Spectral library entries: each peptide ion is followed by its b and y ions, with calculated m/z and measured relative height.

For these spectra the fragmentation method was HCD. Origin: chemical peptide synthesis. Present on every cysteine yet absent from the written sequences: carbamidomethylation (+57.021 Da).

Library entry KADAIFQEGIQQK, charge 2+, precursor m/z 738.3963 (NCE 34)
'147.1128' '27.84' = y1;
'200.1394' '17.72' = b2;
'275.1714' '22.79' = y2;
'315.1663' '37.98' = b3;
'386.2034' '83.56' = b4;
'403.2299' '25.31' = y3;
'499.2875' '53.15' = b5;
'516.3140' '11.40' = y4;
'573.3355' '56.95' = y5;
'646.3559' '21.52' = b6;
'702.3781' '36.71' = y6;
'774.4145' '16.46' = b7;
'830.4366' '17.72' = y7;
'903.4570' '12.65' = b8;
'960.4785' '51.89' = b9;
'977.5051' '100.00' = y8;
'1073.5626' '36.71' = b10;
'1090.5891' '32.91' = y9;
'1161.6262' '26.58' = y10;
'1201.6212' '12.65' = b11;
'1276.6532' '29.11' = y11;
'1347.6903' '20.26' = y12

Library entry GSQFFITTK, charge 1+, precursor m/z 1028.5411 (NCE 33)
'145.0608' '3.00' = b2;
'147.1128' '17.00' = y1;
'248.1605' '25.00' = y2;
'273.1194' '60.01' = b3;
'349.2082' '100.00' = y3;
'420.1878' '91.99' = b4;
'462.2922' '74.02' = y4;
'567.2562' '73.00' = b5;
'609.3607' '52.98' = y5;
'680.3402' '22.00' = b6;
'756.4291' '26.00' = y6;
'781.3879' '11.00' = b7;
'882.4356' '2.00' = b8;
'884.4876' '4.00' = y7

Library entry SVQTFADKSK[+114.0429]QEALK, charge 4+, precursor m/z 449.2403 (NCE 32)
'147.1128' '50.00' = y1;
'187.1077' '34.01' = b2;
'260.1969' '24.00' = y2;
'315.1663' '18.01' = b3;
'331.2340' '17.00' = y3;
'416.2140' '16.00' = b4;
'459.2562' '4.00' = y7^2;
'460.2766' '16.00' = y4;
'523.3036' '31.01' = y8^2;
'563.2824' '3.00' = b5;
'580.8171' '56.98' = y9^2;
'588.3351' '33.01' = y5;
'616.3357' '100.00' = y10^2;
'689.8699' '35.01' = y11^2;
'740.3937' '12.00' = y12^2;
'830.4730' '11.00' = y6;
'917.5051' '24.00' = y7;
'1045.6000' '2.00' = y8;
'1160.6270' '2.00' = y9

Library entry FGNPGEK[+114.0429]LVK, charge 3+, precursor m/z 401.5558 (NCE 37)
'147.1128' '100.00' = y1;
'205.0972' '52.00' = b2;
'246.1812' '45.00' = y2;
'319.1401' '66.02' = b3;
'359.2653' '27.00' = y3;
'416.1928' '3.00' = b4;
'442.7636' '33.01' = y7^2;
'473.2143' '6.00' = b5;
'601.4032' '23.00' = y4;
'602.2569' '3.00' = b6;
'730.4457' '26.00' = y5;
'787.4672' '25.00' = y6;
'884.5200' '24.00' = y7

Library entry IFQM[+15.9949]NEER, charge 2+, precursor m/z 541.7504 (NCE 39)
'175.1190' '100.00' = y1;
'261.1598' '25.93' = b2;
'304.1616' '61.13' = y2;
'411.6742' '11.11' = y6^2;
'433.2041' '16.66' = y3;
'547.2471' '68.51' = y4;
'694.2825' '75.93' = y5;
'822.3411' '51.86' = y6;
'969.4095' '18.52' = y7

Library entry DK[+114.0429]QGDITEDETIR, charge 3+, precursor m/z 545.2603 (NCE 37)
'175.1190' '58.01' = y1;
'288.2030' '18.01' = y2;
'358.1721' '17.00' = b2;
'389.2507' '31.01' = y3;
'432.2089' '3.00' = y7^2;
'486.2307' '16.00' = b3;
'518.2933' '54.00' = y4;
'543.2521' '8.00' = b4;
'633.3203' '100.00' = y5;
'658.2791' '34.01' = b5;
'762.3629' '70.02' = y6;
'771.3632' '13.00' = b6;
'863.4105' '50.00' = y7;
'976.4946' '4.00' = y8

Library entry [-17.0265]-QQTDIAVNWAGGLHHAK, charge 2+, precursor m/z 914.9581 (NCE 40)
'147.1128' '13.00' = y1;
'218.1499' '11.00' = y2;
'240.0979' '98.00' = b2;
'341.1456' '29.00' = b3;
'355.2088' '35.01' = y3;
'456.1725' '100.00' = b4;
'492.2677' '20.00' = y4;
'569.2566' '21.00' = b5;
'605.3518' '3.00' = y5;
'640.2937' '13.00' = b6;
'662.3733' '7.00' = y6;
'719.3947' '14.00' = y7;
'790.4318' '14.00' = y8;
'976.5112' '6.00' = y9;
'1090.5541' '11.00' = y10;
'1189.6226' '6.00' = y11;
'1260.6597' '5.00' = y12

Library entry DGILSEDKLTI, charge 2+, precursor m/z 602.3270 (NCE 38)
'132.1019' '29.00' = y1;
'173.0557' '23.00' = b2;
'233.1496' '28.00' = y2;
'286.1397' '100.00' = b3;
'346.2336' '2.00' = y3;
'399.2238' '7.00' = b4;
'474.3286' '12.00' = y4;
'486.2558' '20.00' = b5;
'589.3555' '12.00' = y5;
'615.2985' '3.00' = b6;
'718.3981' '9.00' = y6;
'730.3254' '4.00' = b7;
'805.4302' '24.00' = y7;
'858.4203' '3.00' = b8;
'918.5142' '11.00' = y8;
'971.5044' '14.00' = b9

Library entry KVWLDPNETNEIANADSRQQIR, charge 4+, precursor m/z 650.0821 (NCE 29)
'175.1190' '3.00' = y1;
'228.1707' '5.00' = b2;
'394.2303' '20.00' = y6^2;
'414.2500' '6.00' = b3;
'427.2320' '2.00' = b7^2;
'451.7438' '2.00' = y7^2;
'487.2623' '5.00' = y8^2;
'491.7533' '5.00' = b8^2;
'527.3340' '13.00' = b4;
'542.2771' '2.00' = b9^2;
'544.2838' '18.99' = y9^2;
'579.8024' '100.00' = y10^2;
'636.3444' '74.02' = y11^2;
'642.3610' '39.99' = b5;
'652.6558' '13.00' = y17^3;
'663.8199' '7.00' = b11^2;
'690.9982' '2.00' = y18^3;
'700.8657' '50.98' = y12^2;
'728.0223' '2.00' = b19^3;
'739.4138' '3.00' = b6;
'757.8871' '75.98' = y13^2;
'787.4533' '2.00' = y6;
'808.4109' '39.99' = y14^2;
'853.4567' '15.00' = b7;
'872.9323' '14.00' = y15^2;
'929.9537' '4.00' = y16^2;
'978.4801' '3.00' = y17^2;
'982.4993' '12.00' = b8;
'1027.5005' '3.00' = b18^2;
'1083.5470' '5.00' = b9;
'1197.5898' '2.00' = b10;
'1326.6324' '3.00' = b11

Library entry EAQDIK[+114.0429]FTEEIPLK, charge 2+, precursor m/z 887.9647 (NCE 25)
'147.1128' '9.00' = y1;
'329.1456' '8.00' = b3;
'357.2496' '100.00' = y3;
'444.1725' '18.99' = b4;
'470.3337' '13.00' = y4;
'557.2566' '17.00' = b5;
'599.3763' '6.00' = y5;
'609.8401' '4.00' = y9^2;
'653.3015' '3.00' = b10^2;
'666.3821' '10.00' = y10^2;
'723.8956' '7.00' = y11^2;
'728.4189' '8.00' = y6;
'787.9249' '13.00' = y12^2;
'799.3945' '14.00' = b6;
'823.4434' '9.00' = y13^2;
'829.4666' '26.00' = y7;
'946.4629' '8.00' = b7;
'976.5350' '62.01' = y8;
'1218.6729' '71.00' = y9;
'1305.5957' '6.00' = b10;
'1331.7570' '11.00' = y10;
'1418.6798' '27.00' = b11;
'1446.7838' '21.00' = y11

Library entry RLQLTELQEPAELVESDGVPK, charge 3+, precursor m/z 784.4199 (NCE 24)
'147.1128' '6.90' = y1;
'244.1656' '100.00' = y2;
'343.2340' '5.17' = y3;
'398.2510' '3.45' = b3;
'400.2554' '6.90' = y4;
'427.7584' '13.79' = b7^2;
'491.7876' '12.07' = b8^2;
'511.3351' '6.90' = b4;
'515.2824' '5.17' = y5;
'556.3090' '31.03' = b9^2;
'602.3144' '18.97' = y6;
'604.8353' '6.90' = b10^2;
'620.8246' '87.94' = y12^2;
'640.3539' '8.62' = b11^2;
'685.3459' '10.35' = y13^2;
'704.8752' '34.47' = b12^2;
'731.3570' '44.82' = y7;
'741.4254' '43.12' = b6;
'749.3752' '3.45' = y14^2;
'761.4172' '22.41' = b13^2;
'810.9514' '12.07' = b14^2;
'830.4254' '46.56' = y8;
'854.5094' '32.76' = b7;
'875.4727' '5.17' = b15^2;
'943.5095' '25.85' = y9;
'976.5022' '3.45' = b17^2;
'982.5680' '32.76' = b8;
'1005.0129' '12.07' = b18^2;
'1041.5337' '5.17' = y19^2;
'1054.5471' '17.24' = b19^2;
'1072.5521' '15.52' = y10;
'1111.6106' '100.00' = b9;
'1143.5892' '6.90' = y11;
'1240.6420' '56.88' = y12;
'1279.7004' '5.17' = b11;
'1369.6846' '8.62' = y13;
'1408.7430' '8.62' = b12;
'1521.8271' '3.45' = b13

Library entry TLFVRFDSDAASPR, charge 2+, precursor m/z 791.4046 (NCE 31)
'175.1190' '43.99' = y1;
'215.1390' '23.00' = b2;
'272.1717' '14.00' = y2;
'359.2037' '7.00' = y3;
'362.2074' '17.00' = b3;
'430.2408' '2.00' = y4;
'461.2758' '3.00' = b4;
'501.2780' '100.00' = y5;
'541.2693' '3.00' = b9^2;
'561.2703' '2.00' = y10^2;
'610.8046' '3.00' = y11^2;
'616.3049' '2.00' = y6;
'684.3387' '4.00' = y12^2;
'703.3369' '39.99' = y7;
'704.3488' '12.00' = b13^2;
'818.3639' '11.00' = y8;
'879.4723' '27.00' = b7;
'965.4323' '16.00' = y9;
'1081.5312' '46.00' = b9;
'1223.6055' '6.00' = b11;
'1310.6376' '12.00' = b12